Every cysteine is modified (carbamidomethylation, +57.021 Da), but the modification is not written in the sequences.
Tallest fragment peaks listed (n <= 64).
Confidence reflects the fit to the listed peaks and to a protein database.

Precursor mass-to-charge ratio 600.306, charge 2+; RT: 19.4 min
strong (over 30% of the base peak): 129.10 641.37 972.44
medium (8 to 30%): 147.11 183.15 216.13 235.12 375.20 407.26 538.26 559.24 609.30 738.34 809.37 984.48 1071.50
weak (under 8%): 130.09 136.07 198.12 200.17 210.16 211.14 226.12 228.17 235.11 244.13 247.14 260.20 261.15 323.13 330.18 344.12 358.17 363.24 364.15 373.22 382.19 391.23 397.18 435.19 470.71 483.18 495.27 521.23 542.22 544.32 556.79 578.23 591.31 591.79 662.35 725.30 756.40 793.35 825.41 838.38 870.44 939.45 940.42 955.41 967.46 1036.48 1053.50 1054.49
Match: KVYAEAYNNK (90%)
Mods: none; Chemical formula: C54H82N14O17; Bonds covered: 9 of 9; Observed mass: 1198.597 Da
Annotation:
129.10 y1-H2O
130.09 y1-NH3
136.07 immonium Y
147.11 y1
200.17 a2
210.16 b2-H2O
211.14 b2-NH3
228.17 b2
244.13 y2-NH3
261.15 y2
358.17 y3-NH3
363.24 a3
364.15 internal-YAE
373.22 b3-H2O
375.20 y3
391.23 b3
435.19 internal-YAEA
521.23 y4-NH3
538.26 y4
591.31 b5
591.79 precursor-NH3^2+
609.30 y5
662.35 b6
738.34 y6
809.37 y7
825.41 b7
939.45 b8
955.41 y8-NH3
972.44 y8
1036.48 b9-NH3
1053.50 b9
1071.50 y9

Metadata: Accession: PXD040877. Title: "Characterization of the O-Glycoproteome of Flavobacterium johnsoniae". Biological source: Flavobacterium johnsoniae UW101. Recorded for this sample: strain: UW101; material: soluble fraction; extract: SDS-PAGE gel bands, trypsin digest. Protein digestion was performed with trypsin. The measurements were made on Orbitrap Fusion Lumos.